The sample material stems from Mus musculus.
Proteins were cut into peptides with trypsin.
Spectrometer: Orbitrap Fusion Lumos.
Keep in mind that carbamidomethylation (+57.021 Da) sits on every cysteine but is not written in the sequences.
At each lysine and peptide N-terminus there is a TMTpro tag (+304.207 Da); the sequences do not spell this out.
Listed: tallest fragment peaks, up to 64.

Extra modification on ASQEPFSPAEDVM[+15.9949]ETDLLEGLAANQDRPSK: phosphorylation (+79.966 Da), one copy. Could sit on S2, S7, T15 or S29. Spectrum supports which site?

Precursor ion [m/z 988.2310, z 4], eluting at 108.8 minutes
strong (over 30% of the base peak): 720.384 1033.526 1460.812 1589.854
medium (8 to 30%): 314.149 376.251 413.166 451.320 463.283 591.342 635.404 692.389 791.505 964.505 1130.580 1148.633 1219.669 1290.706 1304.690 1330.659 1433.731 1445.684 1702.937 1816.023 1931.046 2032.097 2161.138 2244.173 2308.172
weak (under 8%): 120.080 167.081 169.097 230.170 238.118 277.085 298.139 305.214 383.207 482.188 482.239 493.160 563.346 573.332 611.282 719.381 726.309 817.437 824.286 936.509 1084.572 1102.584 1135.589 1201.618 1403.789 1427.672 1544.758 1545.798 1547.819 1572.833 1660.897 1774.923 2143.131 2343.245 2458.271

The signal assigned to b3 at 591.342, b4 at 720.384 and b6 at 964.505 is compatible with S7 and not with S2. The assignment to S7 agrees with y16 at 2032.097, y17 at 2161.138 and y18 at 2308.172, while the assignment to T15 does not. It is S7, and not S29, that fits y11 at 1460.812, y12 at 1589.854 and y13 at 1702.937. ASQEPFS[+79.9663]PAEDVM[+15.9949]ETDLLEGLAANQDRPSK, modified at S7.

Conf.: secure
Assignments: 120.08 imm F | 169.10 internal PA | 277.09 internal M[+15.9949]E | 298.14 internal PAE | 305.21 tag ion | 376.25 b1 | 413.17 internal PAED | 451.32 y1 | 463.28 b2 | 493.16 internal M[+15.9949]ETD | 563.35 a3 | 573.33 b3-H2O | 591.34 b3 | 635.40 y3 | 692.39 a4 | 720.38 b4 | 791.51 y4 | 817.44 b5 | 936.51 a6 | 964.51 b6 | 1033.53 b7-H3PO4 | 1130.58 b8-H3PO4 | 1148.63 y7 | 1201.62 b9-H3PO4 | 1219.67 y8 | 1290.71 y9 | 1330.66 b10-H3PO4 | 1403.79 y10 | 1445.68 b11-H3PO4 | 1460.81 y11 | 1544.76 b12-H3PO4 | 1572.83 y12-NH3 | 1589.85 y12 | 1702.94 y13 | 1816.02 y14 | 1931.05 y15 | 2032.10 y16 | 2143.13 y17-H2O | 2161.14 y17 | 2244.17 y18-CH4SO | 2308.17 y18 | 2343.25 y19-CH4SO | 2458.27 y20-CH4SO